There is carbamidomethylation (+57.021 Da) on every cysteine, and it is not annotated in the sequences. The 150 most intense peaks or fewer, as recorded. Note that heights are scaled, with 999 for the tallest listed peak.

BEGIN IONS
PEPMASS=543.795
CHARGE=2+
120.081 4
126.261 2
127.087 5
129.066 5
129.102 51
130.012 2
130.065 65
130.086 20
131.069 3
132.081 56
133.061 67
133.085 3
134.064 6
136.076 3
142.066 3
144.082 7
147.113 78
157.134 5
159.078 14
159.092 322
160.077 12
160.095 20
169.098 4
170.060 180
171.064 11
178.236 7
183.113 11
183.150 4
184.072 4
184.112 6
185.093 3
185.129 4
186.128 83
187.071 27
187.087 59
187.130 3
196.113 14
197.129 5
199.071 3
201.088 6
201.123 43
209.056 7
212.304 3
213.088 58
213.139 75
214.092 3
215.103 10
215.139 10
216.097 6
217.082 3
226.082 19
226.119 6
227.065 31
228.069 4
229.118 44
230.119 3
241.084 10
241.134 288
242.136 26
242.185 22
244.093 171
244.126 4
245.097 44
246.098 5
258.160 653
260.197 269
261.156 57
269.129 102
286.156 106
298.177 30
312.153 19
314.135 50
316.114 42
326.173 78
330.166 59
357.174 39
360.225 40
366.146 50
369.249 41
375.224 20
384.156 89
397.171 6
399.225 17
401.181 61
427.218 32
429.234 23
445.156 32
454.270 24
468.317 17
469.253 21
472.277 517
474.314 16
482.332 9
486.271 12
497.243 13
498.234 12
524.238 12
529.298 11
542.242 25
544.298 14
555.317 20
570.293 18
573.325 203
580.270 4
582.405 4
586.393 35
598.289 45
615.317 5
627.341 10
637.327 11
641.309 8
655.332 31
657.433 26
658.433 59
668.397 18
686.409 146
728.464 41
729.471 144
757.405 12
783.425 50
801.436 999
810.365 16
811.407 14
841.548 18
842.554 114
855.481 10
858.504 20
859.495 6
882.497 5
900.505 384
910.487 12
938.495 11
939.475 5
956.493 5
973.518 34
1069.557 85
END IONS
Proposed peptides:
- WVDITPDIK [very strong]
Modified residues: none
Elemental formula: C51H79N11O15
Calculated mass: 1085.5757 Da
Cleavages seen: 8 of 8
From protein: ADP-ribose pyrophosphatase, mitochondrial (LOC113498801, A0A7E5W364)
Position in protein: 250-258
Organism: Trichoplusia ni
Measured neutral mass: 1085.575 Da
Fragment assignments:
- y1-H2O, 129.102
- y1-NH3, 130.086
- y1, 147.113
- imm. W, 159.092
- imm. W isotope, 160.095
- int(PD-CO), 185.093
- int(IT-H2O), 197.129
- int(DI-CO), 201.123
- int(PD), 213.088
- int(PD) isotope, 214.092
- int(VD), 215.103
- int(IT), 215.139
- int(DI), 229.118
- int(DI) isotope, 230.119
- y2-H2O, 242.185
- a2, 258.160
- y2, 260.197
- b2, 286.156
- int(DIT-H2O), 312.153
- int(TPD), 314.135
- int(PDI), 326.173
- int(DIT), 330.166
- y3, 375.224
- b3, 401.181
- int(DITP), 427.218
- int(VDIT), 429.234
- y4-H2O, 454.270
- y4, 472.277
- y5-H2O, 555.317
- y5, 573.325
- b5, 615.317
- y6-H2O, 668.397
- y6, 686.409
- y7-H2O, 783.425
- y7, 801.436
- y8-H2O, 882.497
- y8, 900.505

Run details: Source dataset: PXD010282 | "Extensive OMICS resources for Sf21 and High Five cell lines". Species listed for the study: Spodoptera frugiperda and Trichoplusia ni. The sample: strain: High Five; material: cells; extract: tryptic peptides, high pH reversed-phase prefractionated; method: MaxQuant Andromeda peak list, HCD FTMS. Proteins were proteolysed with trypsin. The peak lists were processed by MaxQuant, which moves fragments of known charge to their 1+ m/z.